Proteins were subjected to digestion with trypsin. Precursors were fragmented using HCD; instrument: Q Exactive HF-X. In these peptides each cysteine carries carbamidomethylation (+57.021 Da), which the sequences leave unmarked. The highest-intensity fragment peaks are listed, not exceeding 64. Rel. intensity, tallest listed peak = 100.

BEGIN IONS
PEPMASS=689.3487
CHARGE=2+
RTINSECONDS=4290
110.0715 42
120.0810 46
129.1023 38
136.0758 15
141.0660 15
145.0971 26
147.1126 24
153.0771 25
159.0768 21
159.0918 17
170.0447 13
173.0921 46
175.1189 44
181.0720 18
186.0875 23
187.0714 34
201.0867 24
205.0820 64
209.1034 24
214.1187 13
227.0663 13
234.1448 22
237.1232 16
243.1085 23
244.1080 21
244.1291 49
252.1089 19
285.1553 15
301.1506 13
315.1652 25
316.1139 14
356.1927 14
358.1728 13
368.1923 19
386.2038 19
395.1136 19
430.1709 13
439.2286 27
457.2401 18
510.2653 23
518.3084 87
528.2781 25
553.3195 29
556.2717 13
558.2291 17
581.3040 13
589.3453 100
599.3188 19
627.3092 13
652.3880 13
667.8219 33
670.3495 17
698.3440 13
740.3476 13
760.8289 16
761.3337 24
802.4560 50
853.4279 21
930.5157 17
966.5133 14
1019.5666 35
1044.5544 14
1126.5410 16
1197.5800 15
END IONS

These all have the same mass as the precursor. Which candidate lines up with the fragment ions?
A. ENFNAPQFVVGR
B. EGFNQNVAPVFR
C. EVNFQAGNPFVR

Answer: B
Matching the b and y ions to the spectrum gives 2 for A, 7 for B and 2 for C.

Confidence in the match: 99%
Marked peaks: 120.0810 imm(F), 159.0768 a_2, 175.1189 y_1, 187.0714 b_2, 285.1553 int. NVA, 430.1709 b_4-H2O, 518.3084 y_4, 558.2291 b_5-H2O, 589.3453 y_5, 802.4560 y_7, 930.5157 y_8, 1044.5544 y_9